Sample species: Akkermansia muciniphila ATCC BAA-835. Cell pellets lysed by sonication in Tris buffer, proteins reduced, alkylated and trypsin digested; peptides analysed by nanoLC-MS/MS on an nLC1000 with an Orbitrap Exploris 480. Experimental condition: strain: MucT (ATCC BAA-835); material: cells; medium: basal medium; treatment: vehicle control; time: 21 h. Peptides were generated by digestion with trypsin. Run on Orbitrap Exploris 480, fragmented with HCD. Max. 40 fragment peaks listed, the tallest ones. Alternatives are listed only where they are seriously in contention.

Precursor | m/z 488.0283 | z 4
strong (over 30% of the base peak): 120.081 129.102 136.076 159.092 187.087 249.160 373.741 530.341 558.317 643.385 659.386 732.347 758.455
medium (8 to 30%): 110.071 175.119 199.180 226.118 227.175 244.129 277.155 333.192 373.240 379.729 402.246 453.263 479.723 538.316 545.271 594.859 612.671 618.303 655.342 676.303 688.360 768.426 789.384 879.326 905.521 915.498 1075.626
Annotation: y1 +R at 175.12, y3 +LN at 402.25, y4 +K at 530.34, y5 +E at 659.39, y6 +V at 758.46, y6²⁺ at 379.73, y7 +F at 905.52, y7²⁺ at 453.26, y9 +GL at 1075.63, y9²⁺ at 538.32, y10²⁺ +L at 594.86, y11²⁺ +P at 643.39, y15³⁺ at 558.32, y16³⁺ +Y at 612.67, b2 +LY at 277.16, a2 at 249.16, internal DK at 244.13, imm F at 120.08, imm Y at 136.08
Top hit: LYSGDKPLGLFVEKLNR
Est. probability: 99%
Could also be: nothing close
Mods: none
Formula: C90H145N23O25
Monoisotopic mass: 1948.0782 Da
Precursor mass error: +3.0 ppm
Explained intensity: 55%
Cleavages seen: 11 of 16
Order not shown by the fragments: S3-K6, G9-L10, L15-N16